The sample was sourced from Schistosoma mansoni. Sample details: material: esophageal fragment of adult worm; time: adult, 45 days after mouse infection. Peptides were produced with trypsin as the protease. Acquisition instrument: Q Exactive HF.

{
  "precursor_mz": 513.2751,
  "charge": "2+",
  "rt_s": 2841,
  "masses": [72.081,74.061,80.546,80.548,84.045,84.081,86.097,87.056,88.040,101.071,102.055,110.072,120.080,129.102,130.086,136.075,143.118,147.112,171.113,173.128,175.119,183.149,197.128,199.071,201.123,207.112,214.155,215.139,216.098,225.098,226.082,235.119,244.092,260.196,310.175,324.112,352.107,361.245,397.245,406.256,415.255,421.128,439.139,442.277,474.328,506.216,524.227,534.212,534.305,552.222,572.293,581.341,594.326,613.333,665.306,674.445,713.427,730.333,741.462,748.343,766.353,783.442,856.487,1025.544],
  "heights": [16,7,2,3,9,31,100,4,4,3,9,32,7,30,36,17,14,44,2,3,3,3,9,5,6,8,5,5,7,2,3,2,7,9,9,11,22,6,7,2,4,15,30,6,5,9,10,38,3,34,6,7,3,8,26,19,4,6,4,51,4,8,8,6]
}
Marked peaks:
| m/z | ion |
|---|---|
| 147.112 | y1 |
| 260.196 | y2 |
| 361.245 | y3 |
| 474.328 | y4 |
| 674.445 | y6 |
| 406.256 | y7(2+) |
| 352.107 | b3 |
| 439.139 | b4 |
| 552.222 | b5 |
| 665.306 | b6 |
| 766.353 | b7 |
| 129.102 | y1-18 |
| 130.086 | y1-17 |
| 397.245 | y7-18(2+) |
| 421.128 | b4-18 |
| 534.212 | b5-18 |
| 748.343 | b7-18 |
| 324.112 | a3 |
| 524.227 | a5 |
| 1025.544 | precursor |
| 173.128 | int(SI-28) |
| 197.128 | int(LT-18) |
| 201.123 | int(SI) |
| 215.139 | int(LT) |
| 225.098 | int(HS) |
| 415.255 | int(SILT) |
| 74.061 | immonium T |
| 84.081 | immonium K-17 |
| 86.097 | immonium L/I |
| 110.072 | immonium H |
Possible sequences:
  C(pyrocam)AHSILTIK, 0.75
  other, 0.25
Observed mass: 1024.536 Da